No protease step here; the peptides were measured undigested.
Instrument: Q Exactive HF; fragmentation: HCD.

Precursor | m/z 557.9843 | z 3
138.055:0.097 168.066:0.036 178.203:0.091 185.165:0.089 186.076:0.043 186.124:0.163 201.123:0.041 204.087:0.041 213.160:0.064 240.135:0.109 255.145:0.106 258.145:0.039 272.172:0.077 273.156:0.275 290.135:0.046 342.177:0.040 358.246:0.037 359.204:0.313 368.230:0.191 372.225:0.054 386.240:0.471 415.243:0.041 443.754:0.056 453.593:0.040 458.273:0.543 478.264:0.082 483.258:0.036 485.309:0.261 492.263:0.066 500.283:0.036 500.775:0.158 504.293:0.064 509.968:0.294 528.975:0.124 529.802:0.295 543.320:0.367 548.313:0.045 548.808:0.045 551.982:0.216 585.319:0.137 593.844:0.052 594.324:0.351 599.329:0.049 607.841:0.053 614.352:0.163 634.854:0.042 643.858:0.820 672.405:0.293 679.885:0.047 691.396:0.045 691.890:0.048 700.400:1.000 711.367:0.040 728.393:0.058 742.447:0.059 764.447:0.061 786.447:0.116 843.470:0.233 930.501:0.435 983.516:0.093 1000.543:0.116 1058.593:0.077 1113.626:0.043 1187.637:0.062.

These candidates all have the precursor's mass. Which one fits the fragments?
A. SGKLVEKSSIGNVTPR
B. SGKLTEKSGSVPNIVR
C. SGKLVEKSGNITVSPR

The peptide is SGKLVEKSGNITVSPR (C).

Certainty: very strong
Assigned peaks: 185.165 is LV-CO internal | 186.124 is GK internal | 201.123 is TV internal | 213.160 is LV internal | 240.135 is EK-H2O internal | 255.145 is b3-H2O | 258.145 is EK internal | 272.172 is y2 | 273.156 is b3 | 342.177 is y3-NH3 | 358.246 is a4 | 359.204 is y3 | 368.230 is b4-H2O | 386.240 is b4 | 415.243 is b8++ | 443.754 is b9++ | 458.273 is y4 | 485.309 is b5 | 492.263 is b10-NH3++ | 500.775 is b10++ | 509.968 is y14+++ | 528.975 is y15+++ | 529.802 is y10++ | 548.313 is b11-H2O++ | 548.808 is b11-NH3++ | 551.982 is parent-H2O+++ | 585.319 is y11-H2O++ | 594.324 is y11++ | 599.329 is b12-NH3++ | 607.841 is b12++ | 614.352 is b6 | 634.854 is y12-H2O++ | 643.858 is y12++ | 672.405 is y6 | 691.396 is y13-H2O++ | 691.890 is b14-H2O++ | 700.400 is y13++ | 742.447 is b7 | 764.447 is y14++ | 786.447 is y7 | 843.470 is y8 | 930.501 is y9 | 983.516 is b10-NH3 | 1000.543 is b10 | 1058.593 is y10 | 1113.626 is b11 | 1187.637 is y11